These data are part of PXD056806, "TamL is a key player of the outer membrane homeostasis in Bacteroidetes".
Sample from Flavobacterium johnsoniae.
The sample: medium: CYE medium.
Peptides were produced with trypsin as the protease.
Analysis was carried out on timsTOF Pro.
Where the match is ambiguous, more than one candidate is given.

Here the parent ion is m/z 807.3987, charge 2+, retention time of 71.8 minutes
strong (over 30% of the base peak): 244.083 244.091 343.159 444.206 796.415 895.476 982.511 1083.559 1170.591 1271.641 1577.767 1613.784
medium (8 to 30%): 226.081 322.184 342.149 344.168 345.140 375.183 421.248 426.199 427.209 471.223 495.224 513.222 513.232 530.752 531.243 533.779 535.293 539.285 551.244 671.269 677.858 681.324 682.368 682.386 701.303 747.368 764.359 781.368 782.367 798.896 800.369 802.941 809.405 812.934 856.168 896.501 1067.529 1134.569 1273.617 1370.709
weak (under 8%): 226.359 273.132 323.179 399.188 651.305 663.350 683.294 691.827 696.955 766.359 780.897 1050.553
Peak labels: 322.184 is y2 +FR, 421.248 is y3 +V, 535.293 is y4 +N, 682.368 is y5 +F, 796.415 is y6 +N, 895.476 is y7 +V, 982.511 is y8 +S, 1083.559 is y9 +T, 1170.591 is y10 +S, 1271.641 is y11 +T, 1370.709 is y12 +V, 244.091 is b2 +DQ, 343.159 is b3 +V, 444.206 is b4 +T, 531.243 is b5 +S, 533.779 is y9-NH3^2+, 226.081 is b2-H2O, 426.199 is b4-H2O, 513.232 is b5-H2O, 701.303 is b7-H2O, 800.369 is b8-H2O, 798.896 is prec-NH3^2+, 1613.784 is prec
Candidate: DQVTSTSVNFNVFR (confidence 99%)
Modifications: none | Elemental formula: C70H108N20O24 | Mass error: -1.0 ppm | Intensity explained: 64% | Cleavages seen: 11 of 13 | Taxon: Flavobacterium johnsoniae | Neutral mass: 1612.783 Da | Specificity: one end was not made by the enzyme | Stretches of unproven order: D1-Q2, F13-R14